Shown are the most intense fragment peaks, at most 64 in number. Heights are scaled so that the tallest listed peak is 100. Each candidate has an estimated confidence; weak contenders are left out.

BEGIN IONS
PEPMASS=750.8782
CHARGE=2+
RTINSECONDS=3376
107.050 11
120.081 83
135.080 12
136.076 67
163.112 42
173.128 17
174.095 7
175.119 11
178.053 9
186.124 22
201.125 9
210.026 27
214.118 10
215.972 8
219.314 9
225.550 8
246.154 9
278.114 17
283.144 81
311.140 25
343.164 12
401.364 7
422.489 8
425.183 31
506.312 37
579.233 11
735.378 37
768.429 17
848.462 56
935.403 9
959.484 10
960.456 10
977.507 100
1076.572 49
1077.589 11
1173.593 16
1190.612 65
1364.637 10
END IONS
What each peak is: 175.119 -> y1, 246.154 -> y2, 506.312 -> y4, 735.378 -> y6, 848.462 -> y7, 977.507 -> y8, 1076.572 -> y9, 1190.612 -> y10, 311.140 -> b2, 425.183 -> b3, 1173.593 -> y10-NH3, 283.144 -> a2, 186.124 -> internal NV-CO, 214.118 -> internal NV, 278.114 -> internal YN, 343.164 -> internal NVE, 120.081 -> Imm-F, 136.076 -> Imm-Y
Call: FYNVELNDFIAR
Certainty: 0.99
Calculated monoisotopic mass: 1499.7409 Da
Mass error: +0.6 ppm
Cleavages seen: 8 of 11
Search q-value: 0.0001
Residues the ladder does not order: F1-Y2, N7-D8, F9-I10

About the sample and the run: Digestion protease: trypsin. Setup: Q Exactive, HCD.